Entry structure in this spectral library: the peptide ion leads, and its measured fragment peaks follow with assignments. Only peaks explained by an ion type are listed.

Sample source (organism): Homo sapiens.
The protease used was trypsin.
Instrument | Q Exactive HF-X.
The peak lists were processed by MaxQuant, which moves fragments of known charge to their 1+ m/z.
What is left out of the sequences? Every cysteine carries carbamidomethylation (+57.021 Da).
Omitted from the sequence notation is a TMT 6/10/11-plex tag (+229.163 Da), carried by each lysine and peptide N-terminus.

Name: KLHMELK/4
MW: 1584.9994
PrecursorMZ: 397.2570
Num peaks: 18
102.055 5 E immonium
104.053 27 M immonium
110.071 75 H immonium
230.170 78 intact tag
233.095 4 internal-ME-CO
261.090 4 internal-ME
376.275 54 y1
489.360 27 y2
549.327 5 b5 2+
559.432 25 a1
587.427 44 b1
600.391 5 y3-H2O
618.403 12 y3
672.516 53 a2
700.511 63 b2
809.576 100 a3
837.570 61 b3
968.610 6 b4
Reliability: high, 99%

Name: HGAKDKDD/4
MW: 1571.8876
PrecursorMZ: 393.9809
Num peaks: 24
110.071 17 H immonium
134.045 6 y1
184.118 63 b1 2+
212.629 29 b2 2+
230.170 100 intact tag
248.147 10 b3 2+
249.072 4 y2
339.234 5 a1
367.228 13 b1
424.250 20 b2
588.320 5 y3-H2O
601.350 3 internal-GAKD
606.329 9 y3
721.357 8 y4
852.545 14 b4
945.577 25 internal-KDKD
967.572 44 b5
1060.605 6 y5-H2O
1078.615 18 y5
1149.652 4 y6
1206.673 8 y7
1296.835 4 a6
1324.829 10 b6
1439.857 16 b7
Reliability: high, 99%